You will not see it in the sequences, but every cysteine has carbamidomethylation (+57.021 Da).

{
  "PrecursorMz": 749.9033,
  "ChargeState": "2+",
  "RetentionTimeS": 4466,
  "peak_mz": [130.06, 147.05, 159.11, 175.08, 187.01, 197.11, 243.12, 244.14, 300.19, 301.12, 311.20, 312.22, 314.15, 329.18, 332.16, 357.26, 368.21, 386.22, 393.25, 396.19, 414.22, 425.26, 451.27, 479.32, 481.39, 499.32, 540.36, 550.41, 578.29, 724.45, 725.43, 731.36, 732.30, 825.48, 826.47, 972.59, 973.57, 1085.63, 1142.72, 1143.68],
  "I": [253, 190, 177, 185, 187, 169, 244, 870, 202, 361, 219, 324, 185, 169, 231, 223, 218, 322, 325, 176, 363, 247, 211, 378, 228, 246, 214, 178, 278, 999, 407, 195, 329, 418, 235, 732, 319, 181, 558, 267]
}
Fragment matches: 147.05 is y1 +K, 393.25 is y3 +FV, 540.36 is y4 +F, 724.45 is y6 +PS, 825.48 is y7 +T, 972.59 is y8 +F, 1085.63 is y9 +I, 1142.72 is y10 +G, 244.14 is b3 +GGE, 357.26 is b4 +L, 414.22 is b5 +G, 130.06 is y1-NH3, 396.19 is b5-H2O, 329.18 is a4, 386.22 is a5, 499.32 is a6, 725.43 is y6 iso1, 826.47 is y7 iso1, 973.57 is y8 iso1, 1143.68 is y10 iso1
Top candidate: GGELGIFTPSFFVK - 0.99
Mods: none; Formula: C73H107N15O19; Intensity explained: 61%; Bonds covered: 9 of 13; Source protein: Methyltransferase (Tb10.6k15.3820, Q4FKJ2); Residues: 334-347; Taxon: Trypanosoma brucei; Neutral mass: 1497.792 Da

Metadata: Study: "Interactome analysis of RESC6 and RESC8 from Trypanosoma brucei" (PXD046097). The sample comes from Trypanosoma brucei. The sample: strain: procyclic form 29-13; material: mitochondrial extract; extract: streptavidin pulldown of biotinylated proteins; genotype: RESC8-TurboID, RESC14 RNAi. Digestion: trypsin. The instrument was Orbitrap Fusion Lumos, and the fragmentation method was HCD. Fragments were measured at unit resolution, so match them within 0.5 m/z.